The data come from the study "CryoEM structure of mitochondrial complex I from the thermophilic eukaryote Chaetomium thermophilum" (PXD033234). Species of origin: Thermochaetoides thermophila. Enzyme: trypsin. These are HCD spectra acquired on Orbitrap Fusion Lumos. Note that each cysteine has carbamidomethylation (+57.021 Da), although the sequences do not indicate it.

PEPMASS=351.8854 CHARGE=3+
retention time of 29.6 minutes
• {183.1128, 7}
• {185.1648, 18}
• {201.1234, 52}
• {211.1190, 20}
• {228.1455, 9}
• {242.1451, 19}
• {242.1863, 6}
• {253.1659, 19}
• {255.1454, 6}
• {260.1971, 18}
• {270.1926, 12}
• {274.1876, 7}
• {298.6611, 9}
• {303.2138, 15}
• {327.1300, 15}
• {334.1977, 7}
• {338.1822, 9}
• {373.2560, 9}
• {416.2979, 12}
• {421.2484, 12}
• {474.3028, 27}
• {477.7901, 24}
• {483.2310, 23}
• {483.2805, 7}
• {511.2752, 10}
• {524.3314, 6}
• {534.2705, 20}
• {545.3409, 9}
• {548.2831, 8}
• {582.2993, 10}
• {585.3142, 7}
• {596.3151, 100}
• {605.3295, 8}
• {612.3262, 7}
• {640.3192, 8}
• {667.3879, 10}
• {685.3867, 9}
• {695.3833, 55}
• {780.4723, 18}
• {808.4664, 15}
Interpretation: VLRPNDVLK - 0.99
Chemical formula: C47H84N14O13
Error: +0.1 ppm
Share of listed intensity explained: 29%
Backbone bonds with an ion: 5 of 8
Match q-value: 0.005
Source protein: Uncharacterized protein (CTHT_0026990, G0S6V3)
Taxon: Chaetomium thermophilum
Fragment matches:
* 185.1648 = a2
* 242.1863 = y2-H2O
* 260.1971 = y2
* 327.1300 = PND internal
* 421.2484 = y7++
* 477.7901 = y8++
* 483.2310 = RPND internal
* 667.3879 = a6
* 685.3867 = y6
* 695.3833 = b6
Likely also present: ARPWELKR (3+), giving b2 228.1455, y2 303.2138, y3 416.2979, b4 511.2752, y4 545.3409, b5 640.3192